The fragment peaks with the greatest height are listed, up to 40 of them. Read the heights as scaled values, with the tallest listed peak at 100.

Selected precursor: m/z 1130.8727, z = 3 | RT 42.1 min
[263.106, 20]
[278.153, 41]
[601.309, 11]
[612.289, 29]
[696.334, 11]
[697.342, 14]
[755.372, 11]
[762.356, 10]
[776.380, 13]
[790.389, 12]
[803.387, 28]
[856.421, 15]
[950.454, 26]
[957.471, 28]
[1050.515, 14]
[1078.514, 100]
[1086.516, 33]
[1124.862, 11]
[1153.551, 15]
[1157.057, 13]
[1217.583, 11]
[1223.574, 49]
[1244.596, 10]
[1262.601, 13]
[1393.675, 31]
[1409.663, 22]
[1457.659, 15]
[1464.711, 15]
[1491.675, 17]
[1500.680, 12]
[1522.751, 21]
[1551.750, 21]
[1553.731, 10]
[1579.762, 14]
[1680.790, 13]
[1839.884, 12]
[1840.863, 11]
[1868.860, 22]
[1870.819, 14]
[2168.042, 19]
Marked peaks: y2+ 278.153, b5+ 601.309, y10++ 612.289, b12-H2O++ 696.334, y12++ 697.342, y6+ 755.372, y14++ 776.380, b14++ 790.389, b7+ 803.387, y7+ 856.421, b8+ 950.454, y8+ 957.471, a9+ 1050.515, b9+ 1078.514, y9+ 1086.516, precursor-H2O+++ 1124.862, y21++ 1157.057, b22++ 1217.583, y10+ 1223.574, b11-H2O+ 1244.596, b11+ 1262.601, y12+ 1393.675, b12+ 1409.663, y13+ 1464.711, b27-H2O++ 1491.675, b27++ 1500.680, b13+ 1522.751, y14+ 1551.750, b14+ 1579.762, y15+ 1680.790, y17+ 1868.860, b20+ 2168.042
Ranked matches:
- FRAPEAMFQPSFLGMESAGIHETTYNSIMK (firm)
Formula: C151H228N38O45S3 | Precursor error: +2.4 ppm | Observed mass: 3389.596 Da | Order not shown by the fragments: F1-E5, A6-M7, P10-S11, G19-I20, Y25-S27, M29-K30

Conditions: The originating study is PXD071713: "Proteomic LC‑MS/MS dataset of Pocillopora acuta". In terms of species, the sample is from Pocillopora acuta. The study asks which coral proteins change at the onset of metamorphosis, from swimming planula to the metamorphosis-committed settler (stage 4). Pools of larvae from distinct brooding Pocillopora acuta parent colonies were sampled at both stages to consider maternal carry-over effects. Conditions of this sample: material: whole larvae (pool of 10); time: stage 4 settler. Digestion: trypsin. Fragment spectra were generated by HCD and measured on Q Exactive HF.